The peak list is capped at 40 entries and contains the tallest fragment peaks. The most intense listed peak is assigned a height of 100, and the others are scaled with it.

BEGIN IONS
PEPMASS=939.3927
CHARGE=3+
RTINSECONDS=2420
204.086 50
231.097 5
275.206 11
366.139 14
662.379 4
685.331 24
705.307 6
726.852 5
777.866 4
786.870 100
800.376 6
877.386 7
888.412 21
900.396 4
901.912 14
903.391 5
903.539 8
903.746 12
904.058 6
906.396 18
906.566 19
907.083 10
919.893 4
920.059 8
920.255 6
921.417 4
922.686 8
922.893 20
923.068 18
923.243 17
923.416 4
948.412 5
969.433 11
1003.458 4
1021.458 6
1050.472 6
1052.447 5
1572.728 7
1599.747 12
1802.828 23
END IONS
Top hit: TEPPLN[+1216.4229]ATAGDQEEK, probability 90%
Theoretical neutral mass: 2815.1653 Da; Error: -3.2 ppm; Explained intensity: 34%; Measured neutral mass: 2815.156 Da; Order taken from the database: T1-E2, P3-N6, T8-A9, G10-K15
Assigned peaks:
204.086 → HexNAc oxonium
685.331 → y13(2+)
1802.828 → Y1
901.912 → Y1(2+)
366.139 → HexHexNAc oxonium
1599.747 → Y0
877.386 → y8
800.376 → Y0(2+)
705.307 → y6
1050.472 → b11-NH3
948.412 → y9
231.097 → b2
1003.458 → Y2(2+)

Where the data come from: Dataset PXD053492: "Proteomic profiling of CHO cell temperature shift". The sample derives from Cricetulus griseus. Recorded for this sample: strain: CHO-K1 (monoclonal antibody producing); material: cells; medium: SFM-II; treatment: temperature shift to 31 °C. Proteolysis: trypsin. Fragment spectra were generated by HCD and measured on Orbitrap Eclipse.